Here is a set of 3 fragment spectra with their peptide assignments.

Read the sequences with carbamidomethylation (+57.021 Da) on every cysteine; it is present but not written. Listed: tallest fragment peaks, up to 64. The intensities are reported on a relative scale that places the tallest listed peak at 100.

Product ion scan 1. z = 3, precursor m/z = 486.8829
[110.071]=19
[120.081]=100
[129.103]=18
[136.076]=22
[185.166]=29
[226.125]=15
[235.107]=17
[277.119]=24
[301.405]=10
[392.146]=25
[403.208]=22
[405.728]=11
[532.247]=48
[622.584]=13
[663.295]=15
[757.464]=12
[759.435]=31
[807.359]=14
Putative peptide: FEDFLGSMENNR [good]
Intensity explained: 52%
Bond coverage: 5 of 11
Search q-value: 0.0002
Protein: Spectrin beta chain, erythrocytic (SPTB, P11277)
Residues whose order the peaks leave open: F1-E2, F4-S7, N10-R12
Explained peaks: 120.081 F immonium, 532.247 y4, 392.146 b3, 277.119 b2, 403.208 y3, 663.295 y5

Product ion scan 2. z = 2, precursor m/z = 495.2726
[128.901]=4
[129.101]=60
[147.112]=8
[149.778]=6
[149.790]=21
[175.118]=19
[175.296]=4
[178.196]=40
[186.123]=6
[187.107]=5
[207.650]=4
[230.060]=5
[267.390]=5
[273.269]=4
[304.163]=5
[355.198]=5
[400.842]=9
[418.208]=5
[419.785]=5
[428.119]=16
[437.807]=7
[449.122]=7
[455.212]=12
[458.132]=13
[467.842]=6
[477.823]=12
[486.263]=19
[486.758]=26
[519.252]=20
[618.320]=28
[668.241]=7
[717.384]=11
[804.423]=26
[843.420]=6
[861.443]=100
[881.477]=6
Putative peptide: KGSVVTNER [firm]
Intensity explained: 52%
Bond coverage: 8 of 8
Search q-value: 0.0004
Protein: Multimerin-1 (MMRN1, Q13201)
Residues whose order the peaks leave open: none
Explained peaks: 861.443 y8, 618.320 y5, 486.758 precursor-NH3^2, 804.423 y7, 519.252 y4, 175.118 y1, 486.263 precursor-H2O^2, 717.384 y6, 186.123 b2, 843.420 y8-H2O, 304.163 y2, 418.208 y3, 355.198 b4-NH3, 187.107 int SV

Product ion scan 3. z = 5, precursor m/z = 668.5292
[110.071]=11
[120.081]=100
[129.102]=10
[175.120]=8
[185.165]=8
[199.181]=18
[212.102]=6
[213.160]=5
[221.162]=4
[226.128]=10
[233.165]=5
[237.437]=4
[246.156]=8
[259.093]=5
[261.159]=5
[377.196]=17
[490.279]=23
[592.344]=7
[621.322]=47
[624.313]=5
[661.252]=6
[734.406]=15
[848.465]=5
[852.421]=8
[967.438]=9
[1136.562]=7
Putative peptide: VIEHIMEDLDTNADKQLSFEEFIMLMAR [good]
Intensity explained: 76%
Bond coverage: 9 of 27
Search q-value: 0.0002
Protein: Protein S100-A9 (S100A9, P06702)
Residues whose order the peaks leave open: V1-I2, E3-I5, M6-E7, D8-F22
Explained peaks: 120.081 F immonium, 621.322 y5, 490.279 y4, 377.196 y3, 734.406 y6, 110.071 H immonium, 175.120 y1, 246.156 y2, 852.421 b7, 185.165 a2, 592.344 b5, 261.159 int FI, 259.093 int EE, 213.160 b2, 233.165 int FI-CO

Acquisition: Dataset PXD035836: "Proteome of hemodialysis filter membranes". Material from Homo sapiens was analysed. Proteolysis: trypsin. Precursors were fragmented using HCD.